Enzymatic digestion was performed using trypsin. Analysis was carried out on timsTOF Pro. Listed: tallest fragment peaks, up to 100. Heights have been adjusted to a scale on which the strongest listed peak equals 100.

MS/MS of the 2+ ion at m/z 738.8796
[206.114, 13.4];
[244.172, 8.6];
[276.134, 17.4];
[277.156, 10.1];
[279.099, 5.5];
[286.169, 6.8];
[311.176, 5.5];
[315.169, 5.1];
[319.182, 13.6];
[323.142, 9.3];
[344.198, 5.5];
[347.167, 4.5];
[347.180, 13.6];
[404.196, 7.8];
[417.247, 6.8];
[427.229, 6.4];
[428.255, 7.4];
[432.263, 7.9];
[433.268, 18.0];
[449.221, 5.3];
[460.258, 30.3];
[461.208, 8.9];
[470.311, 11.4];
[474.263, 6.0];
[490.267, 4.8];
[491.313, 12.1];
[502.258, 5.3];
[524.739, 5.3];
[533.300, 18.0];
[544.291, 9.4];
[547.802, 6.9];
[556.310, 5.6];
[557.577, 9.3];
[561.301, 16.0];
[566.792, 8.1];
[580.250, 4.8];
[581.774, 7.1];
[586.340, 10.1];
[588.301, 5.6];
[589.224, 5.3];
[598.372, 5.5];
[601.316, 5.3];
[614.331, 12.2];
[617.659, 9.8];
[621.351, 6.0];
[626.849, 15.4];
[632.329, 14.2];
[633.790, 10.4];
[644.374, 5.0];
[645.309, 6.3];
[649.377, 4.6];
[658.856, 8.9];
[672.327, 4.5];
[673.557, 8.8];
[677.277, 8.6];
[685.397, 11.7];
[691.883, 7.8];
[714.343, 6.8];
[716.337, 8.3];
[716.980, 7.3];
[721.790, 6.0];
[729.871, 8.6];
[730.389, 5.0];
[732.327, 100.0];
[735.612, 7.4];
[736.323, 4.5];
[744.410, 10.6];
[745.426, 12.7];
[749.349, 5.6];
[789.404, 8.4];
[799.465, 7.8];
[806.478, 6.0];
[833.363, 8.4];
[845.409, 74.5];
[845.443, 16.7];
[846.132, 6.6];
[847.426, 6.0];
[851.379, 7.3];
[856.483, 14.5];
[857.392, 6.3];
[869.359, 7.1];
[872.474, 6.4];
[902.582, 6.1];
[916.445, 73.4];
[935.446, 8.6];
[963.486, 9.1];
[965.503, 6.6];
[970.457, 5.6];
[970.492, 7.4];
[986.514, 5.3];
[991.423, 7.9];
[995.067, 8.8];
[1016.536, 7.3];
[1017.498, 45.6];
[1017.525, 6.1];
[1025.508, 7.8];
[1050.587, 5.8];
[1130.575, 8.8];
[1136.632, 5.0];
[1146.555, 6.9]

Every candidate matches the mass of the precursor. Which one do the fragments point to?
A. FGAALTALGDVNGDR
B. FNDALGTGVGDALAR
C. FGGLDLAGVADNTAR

Option A: FGAALTALGDVNGDR.

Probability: 99%
Peak labels:
276.13	b3
347.17	b4
460.26	b5
461.21	y4
561.30	b6
601.32	y12++
614.33	b7-H2O
632.33	b7
729.87	parent-H2O++
732.33	y7
745.43	b8
845.41	y8
916.45	y9
1016.54	b11
1017.50	y10
1130.58	b12